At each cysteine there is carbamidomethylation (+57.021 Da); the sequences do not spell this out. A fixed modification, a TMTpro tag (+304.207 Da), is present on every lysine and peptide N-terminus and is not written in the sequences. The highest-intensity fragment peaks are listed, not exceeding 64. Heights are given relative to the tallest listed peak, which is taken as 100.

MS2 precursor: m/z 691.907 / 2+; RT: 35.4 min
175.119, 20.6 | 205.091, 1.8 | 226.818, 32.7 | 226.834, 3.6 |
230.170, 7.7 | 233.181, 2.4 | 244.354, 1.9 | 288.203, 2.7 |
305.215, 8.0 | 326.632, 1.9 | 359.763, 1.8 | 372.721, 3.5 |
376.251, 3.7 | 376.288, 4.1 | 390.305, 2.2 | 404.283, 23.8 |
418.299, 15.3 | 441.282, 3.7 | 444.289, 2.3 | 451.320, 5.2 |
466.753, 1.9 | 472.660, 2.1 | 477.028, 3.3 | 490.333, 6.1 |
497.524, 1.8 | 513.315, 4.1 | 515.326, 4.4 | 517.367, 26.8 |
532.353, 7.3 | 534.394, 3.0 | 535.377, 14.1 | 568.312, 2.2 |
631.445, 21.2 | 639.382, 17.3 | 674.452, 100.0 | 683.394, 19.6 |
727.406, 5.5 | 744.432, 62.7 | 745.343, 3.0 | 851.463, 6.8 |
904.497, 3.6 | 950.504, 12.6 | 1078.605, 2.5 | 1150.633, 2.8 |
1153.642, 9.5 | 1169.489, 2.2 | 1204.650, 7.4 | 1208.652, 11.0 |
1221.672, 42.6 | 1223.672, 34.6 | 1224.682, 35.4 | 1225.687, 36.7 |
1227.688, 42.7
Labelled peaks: 744.432 = b4+, 683.394 = prec-NH3++, 639.382 = y3+, 305.215 = whole tag, 532.353 = b2+, 851.463 = y5+, 727.406 = b4-NH3+, 451.320 = y1+, 515.326 = b2-NH3+, 376.251 = b1+, 372.721 = b4++, 466.753 = b6++
Proposed peptide: ARPDGMK (65%)

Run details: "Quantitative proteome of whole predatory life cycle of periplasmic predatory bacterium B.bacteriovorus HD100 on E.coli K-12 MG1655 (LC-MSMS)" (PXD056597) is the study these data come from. Species sampled: Bdellovibrio bacteriovorus HD100. The protein sample was treated with trypsin for digestion. MS used: Orbitrap Fusion Lumos.